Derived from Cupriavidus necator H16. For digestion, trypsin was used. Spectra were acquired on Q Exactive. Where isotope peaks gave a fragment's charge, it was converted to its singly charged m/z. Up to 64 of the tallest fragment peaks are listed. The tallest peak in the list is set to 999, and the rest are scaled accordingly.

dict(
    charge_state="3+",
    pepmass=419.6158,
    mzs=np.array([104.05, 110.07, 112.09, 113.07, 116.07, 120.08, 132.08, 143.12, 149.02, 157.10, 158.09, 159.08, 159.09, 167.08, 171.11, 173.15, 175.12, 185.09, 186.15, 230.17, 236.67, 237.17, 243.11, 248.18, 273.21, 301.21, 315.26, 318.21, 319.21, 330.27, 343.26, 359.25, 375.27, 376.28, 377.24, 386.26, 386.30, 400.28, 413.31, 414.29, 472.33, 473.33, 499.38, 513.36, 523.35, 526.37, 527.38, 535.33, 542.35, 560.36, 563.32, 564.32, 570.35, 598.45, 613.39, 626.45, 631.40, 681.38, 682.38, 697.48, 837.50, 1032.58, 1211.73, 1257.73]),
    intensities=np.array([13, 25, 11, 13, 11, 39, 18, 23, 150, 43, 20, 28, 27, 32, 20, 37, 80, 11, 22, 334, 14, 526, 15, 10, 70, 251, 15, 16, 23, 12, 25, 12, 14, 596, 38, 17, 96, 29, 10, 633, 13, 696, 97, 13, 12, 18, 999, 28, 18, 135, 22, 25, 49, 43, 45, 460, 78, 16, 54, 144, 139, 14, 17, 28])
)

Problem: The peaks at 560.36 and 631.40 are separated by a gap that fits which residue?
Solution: The two peaks differ by 71.04; this matches alanine (A), residue mass 71.04.

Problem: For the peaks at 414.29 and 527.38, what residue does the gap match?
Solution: Taking the difference yields 113.09, in agreement with leucine or isoleucine (L/I), residue mass 113.08.

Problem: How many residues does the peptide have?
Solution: A total of 8 residues.

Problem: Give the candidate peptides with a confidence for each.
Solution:
  [+229.1629]-ALLVASPK[+229.1629], probability 99%

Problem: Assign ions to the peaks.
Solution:
143.12	internal VA-CO
157.10	internal SP-CO
159.08	internal AS
167.08	internal SP-H2O
171.11	internal VA
185.09	internal SP
230.17	cleaved tag
237.17	y2^2
273.21	a1
301.21	b1
359.25	y1-NH3
376.28	y1
386.30	a2
414.29	b2
473.33	y2
499.38	a3
527.38	b3
542.35	y3-H2O
560.36	y3
598.45	a4
613.39	y4-H2O
626.45	b4
631.40	y4
697.48	b5

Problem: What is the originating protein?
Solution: Transcription termination factor Rho (rho, A0AAE5ZEC5), residues 174 to 181.